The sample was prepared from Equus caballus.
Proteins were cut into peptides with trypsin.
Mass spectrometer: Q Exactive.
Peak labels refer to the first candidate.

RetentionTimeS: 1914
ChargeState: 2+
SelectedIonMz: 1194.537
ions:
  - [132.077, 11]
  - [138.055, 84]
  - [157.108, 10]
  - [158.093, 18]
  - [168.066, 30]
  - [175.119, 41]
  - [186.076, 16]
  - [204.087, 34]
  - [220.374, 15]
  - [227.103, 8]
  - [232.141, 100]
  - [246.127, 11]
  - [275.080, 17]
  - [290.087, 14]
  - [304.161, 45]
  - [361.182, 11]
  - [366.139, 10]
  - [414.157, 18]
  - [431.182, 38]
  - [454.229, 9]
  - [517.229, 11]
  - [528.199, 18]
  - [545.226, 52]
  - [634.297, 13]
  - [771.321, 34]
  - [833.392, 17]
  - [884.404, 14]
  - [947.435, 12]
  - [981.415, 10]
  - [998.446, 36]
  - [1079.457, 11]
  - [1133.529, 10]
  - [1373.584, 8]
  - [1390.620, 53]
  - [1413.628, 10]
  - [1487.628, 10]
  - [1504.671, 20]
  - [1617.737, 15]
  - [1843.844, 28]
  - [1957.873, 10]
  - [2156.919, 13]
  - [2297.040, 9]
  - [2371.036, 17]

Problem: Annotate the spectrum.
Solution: 232.141 -> y2; 1390.620 -> y12; 545.226 -> b4; 175.119 -> y1; 431.182 -> b3; 998.446 -> b8; 771.321 -> b6; 1843.844 -> y16; 1504.671 -> y13; 158.093 -> y1-NH3; 528.199 -> b4-NH3; 414.157 -> b3-NH3; 275.080 -> b2; 833.392 -> y7; 1617.737 -> y14; 884.404 -> b7; 634.297 -> y5; 2156.919 -> b18; 947.435 -> y8; 517.229 -> a4; 361.182 -> y3; 1957.873 -> y17; 157.108 -> y1-H2O; 981.415 -> b8-NH3; 1487.628 -> y13-NH3; 1133.529 -> y10; 454.229 -> int(NPEL); 227.103 -> int(PE); 1373.584 -> y12-NH3

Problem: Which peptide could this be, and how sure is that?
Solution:
#1 NC[Carbamidomethyl]RNPELNPC[Carbamidomethyl]SVNAQC[Carbamidomethyl]IEGR, very strong, 99%

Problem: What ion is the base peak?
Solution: The ion at m/z 232.141 is y2, corresponding to the last 2 residues (GR), charge 1+.